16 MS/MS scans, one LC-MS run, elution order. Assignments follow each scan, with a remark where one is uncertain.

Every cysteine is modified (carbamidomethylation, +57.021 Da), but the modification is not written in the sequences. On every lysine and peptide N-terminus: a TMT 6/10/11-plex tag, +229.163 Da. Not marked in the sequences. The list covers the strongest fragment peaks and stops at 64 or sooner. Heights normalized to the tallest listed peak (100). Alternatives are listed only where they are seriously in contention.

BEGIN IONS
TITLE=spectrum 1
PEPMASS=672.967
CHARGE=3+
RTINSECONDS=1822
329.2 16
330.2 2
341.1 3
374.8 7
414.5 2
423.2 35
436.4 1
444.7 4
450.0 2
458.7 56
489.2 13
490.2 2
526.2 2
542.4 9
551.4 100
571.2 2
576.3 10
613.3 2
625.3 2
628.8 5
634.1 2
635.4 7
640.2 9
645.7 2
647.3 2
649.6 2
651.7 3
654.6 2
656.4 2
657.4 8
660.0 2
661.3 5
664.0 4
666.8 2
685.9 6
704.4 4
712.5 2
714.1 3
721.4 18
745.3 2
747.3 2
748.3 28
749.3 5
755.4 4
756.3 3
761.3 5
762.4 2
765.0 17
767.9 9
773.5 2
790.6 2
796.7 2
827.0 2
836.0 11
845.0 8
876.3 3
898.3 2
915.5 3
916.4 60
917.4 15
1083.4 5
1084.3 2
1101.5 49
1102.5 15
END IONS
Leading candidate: ECDNPAPQN[+0.9840]GGASCPGR
Certainty: confident, 98%
Bonds covered: 11 of 16
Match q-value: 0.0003
Observed mass: 2015.879 Da
Stretches of unproven order: E1-D3, P7-Q8, P15-R17
Fragment matches:
  329.2 y(3)
  423.2 b(5)(2+)
  458.7 b(6)(2+)
  489.2 y(4)
  490.2 y(4) isotope
  542.4 y(11)-H2O(2+)
  551.4 y(11)(2+)
  576.3 y(5)
  628.8 b(9)(2+)
  634.1 b(3)
  635.4 y(13)(2+)
  647.3 y(6)
  657.4 b(10)(2+)
  685.9 b(11)(2+)
  704.4 y(7)
  721.4 b(12)(2+)
  748.3 b(4)
  749.3 b(4) isotope
  761.3 y(8)
  762.4 y(8) isotope
  765.0 b(13)(2+)
  836.0 b(14)-H2O(2+)
  845.0 b(14)(2+)
  876.3 y(9)
  916.4 b(6)
  917.4 b(6) isotope
  1083.4 y(11)-H2O
  1084.3 y(11)-H2O isotope
  1101.5 y(11)
  1102.5 y(11) isotope

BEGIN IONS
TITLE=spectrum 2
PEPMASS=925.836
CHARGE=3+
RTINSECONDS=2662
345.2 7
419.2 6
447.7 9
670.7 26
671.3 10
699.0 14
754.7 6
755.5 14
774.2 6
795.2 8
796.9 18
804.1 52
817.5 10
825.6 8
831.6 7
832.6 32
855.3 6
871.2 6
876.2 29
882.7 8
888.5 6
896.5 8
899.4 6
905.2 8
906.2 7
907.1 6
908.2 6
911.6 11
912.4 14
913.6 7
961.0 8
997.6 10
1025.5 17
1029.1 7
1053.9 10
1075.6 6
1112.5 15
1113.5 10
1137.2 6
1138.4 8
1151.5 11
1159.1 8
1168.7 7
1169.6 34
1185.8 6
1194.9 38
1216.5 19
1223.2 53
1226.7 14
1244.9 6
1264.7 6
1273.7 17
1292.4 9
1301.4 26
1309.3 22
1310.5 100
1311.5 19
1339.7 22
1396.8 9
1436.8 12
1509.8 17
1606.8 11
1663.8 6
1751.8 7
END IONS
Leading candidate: TGP[+15.9949]P[+15.9949]GPSGISGPP[+15.9949]GP[+15.9949]P[+15.9949]GPAGKEGLR
Certainty: possible, 60%
Could also be: TGPP[+15.9949]GP[+15.9949]SGISGPP[+15.9949]GP[+15.9949]P[+15.9949]GPAGKEGLR, unlikely, 5%
These differ only in where the modification sits.
Observed mass: 2774.486 Da
Fragment matches, assuming the first:
  345.2 y(3)
  671.3 b(5)
  699.0 y(12)(2+)
  755.5 y(13)(2+)
  795.2 y(14)-H2O(2+)
  796.9 y(23)(3+)
  804.1 y(14)(2+)
  831.6 y(5)
  832.6 y(15)(2+)
  855.3 b(7)
  876.2 y(16)(2+)
  888.5 y(6)
  912.4 b(8)
  913.6 b(8) isotope
  961.0 y(18)(2+)
  997.6 a(9)
  1025.5 b(9)
  1112.5 b(10)
  1113.5 b(10) isotope
  1138.4 y(22)(2+)
  1151.5 b(21)(2+) or b(11)-H2O
  1169.6 b(11)
  1185.8 y(23)-H2O(2+)
  1194.9 y(23)(2+)
  1216.5 b(22)(2+)
  1223.2 y(24)(2+)
  1226.7 y(10)
  1244.9 b(23)(2+)
  1292.4 b(24)-H2O(2+)
  1301.4 b(24)(2+)
  1339.7 y(11)
  1396.8 y(12)
  1436.8 b(14)
  1509.8 y(13)
  1606.8 y(14)
  1663.8 y(15)

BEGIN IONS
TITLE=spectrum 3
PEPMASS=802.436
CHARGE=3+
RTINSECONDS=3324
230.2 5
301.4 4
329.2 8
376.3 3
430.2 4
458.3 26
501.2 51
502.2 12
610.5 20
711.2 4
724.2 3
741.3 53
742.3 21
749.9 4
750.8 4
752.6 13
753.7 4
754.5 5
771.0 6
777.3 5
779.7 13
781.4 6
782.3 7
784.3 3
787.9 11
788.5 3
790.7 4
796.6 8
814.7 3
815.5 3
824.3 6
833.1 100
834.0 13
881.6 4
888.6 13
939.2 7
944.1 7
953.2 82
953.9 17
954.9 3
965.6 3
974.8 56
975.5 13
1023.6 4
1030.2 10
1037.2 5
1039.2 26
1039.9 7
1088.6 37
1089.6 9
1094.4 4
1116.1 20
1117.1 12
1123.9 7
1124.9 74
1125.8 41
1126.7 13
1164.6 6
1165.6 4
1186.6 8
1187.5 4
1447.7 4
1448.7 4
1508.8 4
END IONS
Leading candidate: VEPADASGTE[+14.0157]KAFEPATGR
Certainty: likely, 75%
Observed mass: 2404.286 Da
Fragment matches:
  329.2 b(1)
  430.2 a(2)
  458.3 b(2)
  501.2 y(5)
  502.2 y(5) isotope
  741.3 b(5)
  742.3 b(5) isotope
  777.3 y(7)
  779.7 b(11)(2+)
  788.5 y(13)-H2O(2+)
  796.6 p-H2O(3+)
  833.1 y(14)(2+)
  888.6 b(13)(2+)
  944.1 b(14)-H2O(2+)
  953.2 b(14)(2+)
  965.6 y(17)-H2O(2+)
  974.8 y(17)(2+)
  1030.2 y(18)-H2O(2+)
  1037.2 b(16)(2+)
  1039.2 y(18)(2+)
  1116.1 b(18)(2+)

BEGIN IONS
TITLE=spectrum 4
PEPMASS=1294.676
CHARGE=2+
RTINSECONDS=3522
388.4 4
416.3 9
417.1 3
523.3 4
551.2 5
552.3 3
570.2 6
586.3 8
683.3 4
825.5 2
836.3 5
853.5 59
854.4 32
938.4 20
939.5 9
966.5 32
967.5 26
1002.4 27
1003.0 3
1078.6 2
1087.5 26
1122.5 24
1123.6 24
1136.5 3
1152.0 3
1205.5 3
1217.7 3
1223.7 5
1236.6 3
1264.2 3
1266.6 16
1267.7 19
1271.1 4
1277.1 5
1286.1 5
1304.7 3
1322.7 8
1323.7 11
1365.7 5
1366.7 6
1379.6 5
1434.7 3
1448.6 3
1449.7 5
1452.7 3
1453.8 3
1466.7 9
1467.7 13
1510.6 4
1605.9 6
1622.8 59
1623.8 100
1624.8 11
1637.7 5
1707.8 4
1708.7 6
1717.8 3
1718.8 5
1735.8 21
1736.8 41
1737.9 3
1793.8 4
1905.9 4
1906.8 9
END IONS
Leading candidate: GEP[+15.9949]GPP[+15.9949]GLP[+15.9949]GSVGSP[+15.9949]GVP[+15.9949]GIGPP[+15.9949]GAR
Certainty: possible, 45%
Could also be: GEP[+15.9949]GPP[+15.9949]GLP[+15.9949]GSVGSP[+15.9949]GVP[+15.9949]GIGP[+15.9949]PGAR, unlikely, 5%; GEP[+15.9949]GP[+15.9949]PGLP[+15.9949]GSVGSP[+15.9949]GVP[+15.9949]GIGPP[+15.9949]GAR, unlikely, 5%
These differ only in where the modification sits.
Observed mass: 2587.337 Da
Fragment matches, assuming the first:
  416.3 y(4) or b(2)
  570.2 y(6)
  586.3 b(4)
  825.5 a(7)
  853.5 y(9)
  854.4 y(9) isotope
  938.4 a(8)
  966.5 b(8)
  1002.4 y(22)(2+)
  1087.5 y(24)(2+)
  1122.5 y(12)
  1136.5 b(10)
  1205.5 b(11)-H2O
  1223.7 b(11)
  1266.6 y(14)
  1304.7 b(12)-H2O
  1322.7 b(12)
  1365.7 y(15)
  1379.6 b(13)
  1434.7 y(16)-H2O
  1449.7 b(14)-NH3
  1452.7 y(16)
  1466.7 b(14)
  1622.8 y(18)
  1707.8 a(17)
  1735.8 b(17) or y(19)

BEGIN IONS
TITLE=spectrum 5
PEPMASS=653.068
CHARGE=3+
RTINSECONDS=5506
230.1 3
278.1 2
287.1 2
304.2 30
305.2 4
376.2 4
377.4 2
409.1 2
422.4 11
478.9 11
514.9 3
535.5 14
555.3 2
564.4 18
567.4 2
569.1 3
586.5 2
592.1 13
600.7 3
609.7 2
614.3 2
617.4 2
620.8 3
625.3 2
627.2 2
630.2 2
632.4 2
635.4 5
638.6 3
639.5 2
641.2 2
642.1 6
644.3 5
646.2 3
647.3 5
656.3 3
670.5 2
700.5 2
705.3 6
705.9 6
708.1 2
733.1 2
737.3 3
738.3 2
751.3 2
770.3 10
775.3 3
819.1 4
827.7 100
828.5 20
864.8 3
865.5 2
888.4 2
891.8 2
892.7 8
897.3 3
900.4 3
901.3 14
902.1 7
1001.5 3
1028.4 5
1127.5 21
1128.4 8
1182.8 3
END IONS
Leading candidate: LKE[+14.0157]ILLQVEDER
Certainty: probable, 90%
Bonds covered: 7 of 11
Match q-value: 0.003
Observed mass: 1956.182 Da
Stretches of unproven order: L1-K2, Q7-E9, E11-R12
Fragment matches:
  304.2 y(2)
  422.4 b(3)(2+)
  478.9 b(4)(2+)
  535.5 b(5)(2+)
  592.1 b(6)(2+)
  630.2 y(5)-NH3
  700.5 b(2)
  770.3 b(9)(2+)
  775.3 y(6)
  827.7 b(10)(2+)
  888.4 y(7)
  1001.5 y(8)
  1182.8 b(6)

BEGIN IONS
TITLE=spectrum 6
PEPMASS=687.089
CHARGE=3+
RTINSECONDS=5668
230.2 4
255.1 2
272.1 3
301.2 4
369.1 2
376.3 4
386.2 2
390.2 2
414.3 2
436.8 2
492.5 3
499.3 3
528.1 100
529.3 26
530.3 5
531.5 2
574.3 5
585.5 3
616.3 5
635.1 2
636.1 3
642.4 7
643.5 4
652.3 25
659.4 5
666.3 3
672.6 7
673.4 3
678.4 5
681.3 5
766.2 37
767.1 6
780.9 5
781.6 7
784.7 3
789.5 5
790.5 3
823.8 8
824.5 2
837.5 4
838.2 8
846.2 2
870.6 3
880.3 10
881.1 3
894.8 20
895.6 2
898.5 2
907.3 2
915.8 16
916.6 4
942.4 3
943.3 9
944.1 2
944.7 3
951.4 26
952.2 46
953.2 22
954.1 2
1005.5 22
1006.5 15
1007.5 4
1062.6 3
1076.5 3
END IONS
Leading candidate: not identified
Observed mass: 2058.245 Da

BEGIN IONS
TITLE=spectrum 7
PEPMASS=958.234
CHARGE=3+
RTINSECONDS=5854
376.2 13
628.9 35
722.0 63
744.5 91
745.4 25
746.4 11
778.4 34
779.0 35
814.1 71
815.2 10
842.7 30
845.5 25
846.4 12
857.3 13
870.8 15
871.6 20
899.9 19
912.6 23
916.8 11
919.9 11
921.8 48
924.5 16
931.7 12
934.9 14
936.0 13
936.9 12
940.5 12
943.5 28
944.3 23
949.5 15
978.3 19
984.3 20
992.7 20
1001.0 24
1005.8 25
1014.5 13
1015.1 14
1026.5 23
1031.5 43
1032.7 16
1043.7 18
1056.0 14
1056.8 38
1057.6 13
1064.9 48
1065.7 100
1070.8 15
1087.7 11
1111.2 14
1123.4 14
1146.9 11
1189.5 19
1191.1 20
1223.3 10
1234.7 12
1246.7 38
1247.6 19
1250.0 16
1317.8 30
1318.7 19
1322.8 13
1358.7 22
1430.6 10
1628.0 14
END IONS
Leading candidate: EAVKNLE[+14.0157]WIAGGTWTPSALK
Certainty: likely, 75%
Could also be: E[+14.0157]AVKNLEWIAGGTWTPSALK, unlikely, 15%
These differ only in where the modification sits.
Observed mass: 2871.680 Da
Fragment matches, assuming the first:
  376.2 y(1)
  628.9 b(7)(2+)
  722.0 b(8)(2+)
  744.5 y(5)
  745.4 y(5) isotope
  778.4 b(9)(2+)
  814.1 b(10)(2+)
  842.7 b(11)(2+)
  845.5 y(6)
  846.4 y(6) isotope
  912.6 b(13)-H2O(2+)
  921.8 b(13)(2+)
  1005.8 b(14)-H2O(2+)
  1014.5 b(14)(2+)
  1031.5 y(7)
  1032.7 y(7) isotope
  1064.9 b(15)(2+)
  1246.7 y(10)
  1247.6 y(10) isotope
  1317.8 y(11)
  1318.7 y(11) isotope

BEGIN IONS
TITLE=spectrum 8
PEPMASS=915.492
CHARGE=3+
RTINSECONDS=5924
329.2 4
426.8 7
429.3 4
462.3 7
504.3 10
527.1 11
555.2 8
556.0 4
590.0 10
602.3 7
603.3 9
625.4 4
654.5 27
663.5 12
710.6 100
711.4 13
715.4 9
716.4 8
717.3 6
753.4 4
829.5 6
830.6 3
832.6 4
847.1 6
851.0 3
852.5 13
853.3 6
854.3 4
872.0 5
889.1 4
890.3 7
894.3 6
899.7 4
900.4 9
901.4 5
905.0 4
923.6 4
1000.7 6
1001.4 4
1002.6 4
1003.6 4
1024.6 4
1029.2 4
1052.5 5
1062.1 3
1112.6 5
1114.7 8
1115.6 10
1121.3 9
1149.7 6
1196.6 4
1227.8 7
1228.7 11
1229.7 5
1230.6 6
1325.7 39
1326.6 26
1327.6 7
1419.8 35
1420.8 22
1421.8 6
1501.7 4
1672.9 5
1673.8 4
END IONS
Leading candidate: none found
Observed mass: 2743.454 Da

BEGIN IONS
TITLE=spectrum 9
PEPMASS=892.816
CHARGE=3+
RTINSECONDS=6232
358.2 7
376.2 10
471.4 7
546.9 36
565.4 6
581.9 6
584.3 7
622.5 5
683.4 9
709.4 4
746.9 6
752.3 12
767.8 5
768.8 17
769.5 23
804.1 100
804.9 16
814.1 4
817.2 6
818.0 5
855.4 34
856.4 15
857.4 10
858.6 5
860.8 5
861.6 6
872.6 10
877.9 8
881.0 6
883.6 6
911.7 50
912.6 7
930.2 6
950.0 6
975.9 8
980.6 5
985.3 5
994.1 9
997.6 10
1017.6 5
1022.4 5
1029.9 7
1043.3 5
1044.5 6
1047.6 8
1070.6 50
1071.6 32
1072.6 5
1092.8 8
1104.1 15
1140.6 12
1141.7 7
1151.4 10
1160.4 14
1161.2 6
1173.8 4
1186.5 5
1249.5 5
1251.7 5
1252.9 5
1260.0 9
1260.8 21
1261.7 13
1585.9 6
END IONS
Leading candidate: QILVGDIGDTVEDPYTSFVK + a sodium ion in place of a proton (+21.982 Da) (site open)
Certainty: probable, 90%
Observed mass: 2675.426 Da
Fragment matches:
  376.2 y(1)
  471.4 b(2)
  584.3 b(3)
  622.5 y(3)
  683.4 b(4)
  709.4 y(4)
  768.8 y(11)(2+)
  804.1 b(13)(2+)
  855.4 b(6)
  856.4 b(6) isotope
  911.7 y(14)(2+)
  997.6 y(16)(2+) or a(8)
  1070.6 y(7)
  1071.6 y(7) isotope
  1140.6 b(9)
  1141.7 b(9) isotope
  1160.4 y(19)(2+)

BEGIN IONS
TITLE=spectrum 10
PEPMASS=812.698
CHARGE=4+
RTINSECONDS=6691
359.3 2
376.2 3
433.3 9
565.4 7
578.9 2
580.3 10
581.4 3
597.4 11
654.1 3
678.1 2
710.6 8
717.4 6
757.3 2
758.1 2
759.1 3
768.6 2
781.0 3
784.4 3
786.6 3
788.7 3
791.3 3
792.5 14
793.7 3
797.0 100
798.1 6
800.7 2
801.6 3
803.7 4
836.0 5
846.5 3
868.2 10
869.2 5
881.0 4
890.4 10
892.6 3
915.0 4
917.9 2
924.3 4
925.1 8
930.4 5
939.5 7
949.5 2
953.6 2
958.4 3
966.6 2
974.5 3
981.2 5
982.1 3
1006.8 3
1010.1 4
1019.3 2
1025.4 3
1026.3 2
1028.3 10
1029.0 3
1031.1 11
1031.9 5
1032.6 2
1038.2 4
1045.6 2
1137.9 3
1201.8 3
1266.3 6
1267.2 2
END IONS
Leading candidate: SM[+15.9949]GGKE[+14.0157]DLIWELLNQAQEHFGK
Certainty: possible, 45%
Could also be: SM[+15.9949]GGKED[+14.0157]LIWELLNQAQEHFGK, possible, 40%
These differ only in where the modification sits.
Observed mass: 3246.763 Da
Fragment matches, assuming the first:
  376.2 y(1)
  433.3 y(2)
  580.3 y(3)
  581.4 y(3) isotope
  597.4 b(7)(2+)
  710.6 b(9)(2+)
  717.4 y(4)
  846.5 y(5)
  868.2 b(11)(2+)
  890.4 b(19)(3+)
  915.0 y(13)(2+)
  974.5 y(6)
  981.2 b(13)(2+)
  1028.3 y(15)(2+)
  1038.2 b(14)(2+)
  1045.6 y(7)
  1201.8 b(17)(2+)

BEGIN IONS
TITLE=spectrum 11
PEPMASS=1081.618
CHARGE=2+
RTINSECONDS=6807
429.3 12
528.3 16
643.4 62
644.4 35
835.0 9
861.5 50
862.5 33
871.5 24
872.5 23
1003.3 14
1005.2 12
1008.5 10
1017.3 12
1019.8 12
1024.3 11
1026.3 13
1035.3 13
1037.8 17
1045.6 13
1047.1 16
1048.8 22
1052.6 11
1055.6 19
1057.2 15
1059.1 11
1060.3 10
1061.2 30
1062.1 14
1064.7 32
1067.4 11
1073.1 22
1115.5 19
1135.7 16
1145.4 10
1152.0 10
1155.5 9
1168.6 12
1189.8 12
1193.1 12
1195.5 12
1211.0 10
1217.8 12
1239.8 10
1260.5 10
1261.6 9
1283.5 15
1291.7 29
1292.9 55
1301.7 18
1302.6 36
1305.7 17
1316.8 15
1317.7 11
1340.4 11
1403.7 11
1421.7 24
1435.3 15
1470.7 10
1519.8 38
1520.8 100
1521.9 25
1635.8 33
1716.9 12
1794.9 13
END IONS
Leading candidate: AAGVN[+0.9840]VEPFWPGLFAK
Certainty: possible, 60%
Observed mass: 2161.221 Da
Fragment matches:
  429.3 b(3)
  528.3 b(4)
  643.4 b(5)
  861.5 y(6)
  862.5 y(6) isotope
  871.5 b(7)
  1115.5 b(9)
  1291.7 y(9)
  1301.7 b(10)
  1403.7 y(10)-NH3
  1519.8 y(11)
  1716.9 y(13)-NH3

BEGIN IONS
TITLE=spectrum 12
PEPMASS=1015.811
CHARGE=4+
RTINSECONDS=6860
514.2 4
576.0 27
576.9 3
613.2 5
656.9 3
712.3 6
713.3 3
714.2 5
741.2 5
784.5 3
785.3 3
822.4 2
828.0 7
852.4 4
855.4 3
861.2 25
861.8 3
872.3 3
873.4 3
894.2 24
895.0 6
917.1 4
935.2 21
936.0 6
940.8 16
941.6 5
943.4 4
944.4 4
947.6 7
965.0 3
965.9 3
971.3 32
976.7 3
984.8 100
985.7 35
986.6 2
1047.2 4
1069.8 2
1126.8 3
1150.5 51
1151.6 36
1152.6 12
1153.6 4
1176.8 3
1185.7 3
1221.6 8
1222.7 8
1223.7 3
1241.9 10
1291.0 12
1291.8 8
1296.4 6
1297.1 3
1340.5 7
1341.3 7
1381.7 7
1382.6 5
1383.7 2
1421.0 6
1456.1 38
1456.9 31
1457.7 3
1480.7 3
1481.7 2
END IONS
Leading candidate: no confident match
Observed mass: 4059.215 Da

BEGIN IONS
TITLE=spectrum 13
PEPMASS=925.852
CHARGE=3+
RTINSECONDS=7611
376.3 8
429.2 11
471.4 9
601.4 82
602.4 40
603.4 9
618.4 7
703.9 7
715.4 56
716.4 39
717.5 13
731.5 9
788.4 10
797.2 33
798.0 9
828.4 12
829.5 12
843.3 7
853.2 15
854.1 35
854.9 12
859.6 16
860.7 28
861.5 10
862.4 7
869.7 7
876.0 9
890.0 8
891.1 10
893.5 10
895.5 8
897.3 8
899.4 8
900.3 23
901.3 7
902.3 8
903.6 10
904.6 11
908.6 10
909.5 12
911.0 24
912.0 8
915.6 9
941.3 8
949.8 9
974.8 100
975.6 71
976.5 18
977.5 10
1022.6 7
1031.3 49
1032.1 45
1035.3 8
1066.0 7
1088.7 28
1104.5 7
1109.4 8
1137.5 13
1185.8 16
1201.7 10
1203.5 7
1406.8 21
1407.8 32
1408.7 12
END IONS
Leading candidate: none found
Observed mass: 2774.534 Da

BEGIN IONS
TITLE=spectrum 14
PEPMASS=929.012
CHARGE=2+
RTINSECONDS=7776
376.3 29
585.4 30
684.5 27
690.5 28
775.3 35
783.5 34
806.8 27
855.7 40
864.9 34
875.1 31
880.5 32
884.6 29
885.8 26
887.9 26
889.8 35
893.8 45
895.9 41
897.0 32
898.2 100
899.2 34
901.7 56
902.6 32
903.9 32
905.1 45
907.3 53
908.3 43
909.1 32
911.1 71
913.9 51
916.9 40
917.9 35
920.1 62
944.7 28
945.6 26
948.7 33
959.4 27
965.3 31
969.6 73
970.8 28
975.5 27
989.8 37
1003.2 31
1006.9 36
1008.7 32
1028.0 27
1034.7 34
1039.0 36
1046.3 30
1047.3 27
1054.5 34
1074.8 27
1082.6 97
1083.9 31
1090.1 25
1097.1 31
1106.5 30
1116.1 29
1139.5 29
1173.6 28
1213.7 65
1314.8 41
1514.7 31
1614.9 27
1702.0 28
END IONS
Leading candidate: IIEVVDAIMTTAQSH
Certainty: confident, 99%
Bonds covered: 11 of 14
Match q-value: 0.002
Observed mass: 1856.009 Da
Stretches of unproven order: I2-E3, T11-Q13
Fragment matches:
  585.4 b(3)
  684.5 b(4)
  775.3 y(7)
  783.5 b(5)
  880.5 b(6)-H2O
  920.1 p-H2O(2+)
  959.4 y(9)
  969.6 b(7)
  970.8 b(7) isotope
  1082.6 b(8)
  1173.6 y(11)
  1213.7 b(9)
  1314.8 b(10)
  1514.7 y(14)
  1614.9 b(13)
  1702.0 b(14)

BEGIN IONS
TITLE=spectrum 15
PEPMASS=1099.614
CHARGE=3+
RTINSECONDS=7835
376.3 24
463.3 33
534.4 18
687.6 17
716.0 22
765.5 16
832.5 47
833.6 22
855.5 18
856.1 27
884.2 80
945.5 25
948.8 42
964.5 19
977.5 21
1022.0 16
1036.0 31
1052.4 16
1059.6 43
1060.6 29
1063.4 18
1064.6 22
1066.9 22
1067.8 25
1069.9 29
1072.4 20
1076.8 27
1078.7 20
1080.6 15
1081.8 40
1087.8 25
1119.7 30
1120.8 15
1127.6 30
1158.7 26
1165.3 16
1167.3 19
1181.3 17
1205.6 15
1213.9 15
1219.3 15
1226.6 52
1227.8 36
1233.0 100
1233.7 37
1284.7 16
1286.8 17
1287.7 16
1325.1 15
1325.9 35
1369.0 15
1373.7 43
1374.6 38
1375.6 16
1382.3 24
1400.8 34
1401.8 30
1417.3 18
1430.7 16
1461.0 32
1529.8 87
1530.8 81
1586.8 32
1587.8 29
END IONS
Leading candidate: EDYLDVYVFGVGPLVNQVNINALASK selected as M+1
Certainty: possible, 45%
Could also be: EDYLDVYVFGVGPLVN[+0.9840]QVNINALASK, possible, 40%; EDYLDVYVFGVGPLVNQ[+0.9840]VNINALASK, unlikely, 10%
The 1 Da shift has two readings: isotope or deamidation.
Observed mass: 3295.820 Da (M+1 peak)
Fragment matches, assuming the first:
  376.3 y(1)
  463.3 y(2)
  534.4 y(3)
  832.5 y(6)
  833.6 y(6) isotope
  855.5 y(14)(2+)
  884.2 y(15)(2+)
  945.5 y(7)
  948.8 b(15)(2+)
  964.5 b(6)
  1036.0 y(18)(2+)
  1059.6 y(8)
  1060.6 y(8) isotope
  1069.9 b(17)(2+)
  1127.6 b(7)
  1158.7 y(9)
  1226.6 b(8)
  1227.8 b(8) isotope
  1233.0 b(20)(2+)
  1286.8 y(10)
  1287.7 y(10) isotope
  1373.7 b(9)
  1374.6 b(9) isotope
  1400.8 y(11)
  1401.8 y(11) isotope
  1417.3 b(24)(2+)
  1430.7 b(10)
  1461.0 b(25)(2+)
  1529.8 b(11)
  1530.8 b(11) isotope
  1586.8 b(12)
  1587.8 b(12) isotope

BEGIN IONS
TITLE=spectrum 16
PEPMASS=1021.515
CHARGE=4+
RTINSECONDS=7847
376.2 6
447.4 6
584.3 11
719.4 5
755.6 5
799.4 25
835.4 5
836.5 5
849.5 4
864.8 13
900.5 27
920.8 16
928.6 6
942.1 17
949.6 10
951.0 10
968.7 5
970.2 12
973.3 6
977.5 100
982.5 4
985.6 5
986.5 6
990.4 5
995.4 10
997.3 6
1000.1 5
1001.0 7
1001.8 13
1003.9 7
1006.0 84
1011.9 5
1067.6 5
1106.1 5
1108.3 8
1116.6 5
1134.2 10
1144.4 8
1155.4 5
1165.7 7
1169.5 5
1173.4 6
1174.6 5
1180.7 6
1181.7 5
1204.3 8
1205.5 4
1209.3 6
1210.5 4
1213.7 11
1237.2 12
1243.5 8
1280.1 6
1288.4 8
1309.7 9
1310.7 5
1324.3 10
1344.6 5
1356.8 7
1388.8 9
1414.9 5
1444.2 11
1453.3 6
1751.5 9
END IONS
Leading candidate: FQSSAVM[+15.9949]ALQEACEAYLVGLFEDTNLCAIHAK, carrying a sodium ion in place of a proton (+21.982 Da) at an undetermined site
Certainty: possible, 40%
Observed mass: 4082.031 Da
Fragment matches:
  376.2 y(1)
  447.4 y(2)
  584.3 y(3)
  849.5 b(6)
  920.8 y(14)(2+)
  928.6 y(6)
  970.2 y(15)(2+)
  1006.0 y(24)(3+)
  1067.6 b(8)
  1108.3 y(17)(2+)
  1180.7 b(9)
  1181.7 b(9) isotope
  1288.4 y(20)(2+)
  1356.8 b(22)(2+)

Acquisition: This one is from Homo sapiens. Proteomic profiling of formalin-fixed paraffin-embedded tumour specimens from 321 soft tissue sarcoma patients across 11 histological subtypes, to find molecular subgroups and prognostic signatures. Samples were multiplexed with TMT 11-plex alongside a pooled reference channel and fractionated, so each run holds a mix of patients. Sample details: material: formalin-fixed paraffin-embedded tumour tissue; clinical group: soft tissue sarcoma; mixed: 10 sarcoma patient samples plus pooled reference; fraction: high-pH fraction 04. The sample was digested using trypsin. Instrument: Orbitrap Fusion Lumos; fragmentation: CID. Expect fragment mass errors of up to 0.5 m/z.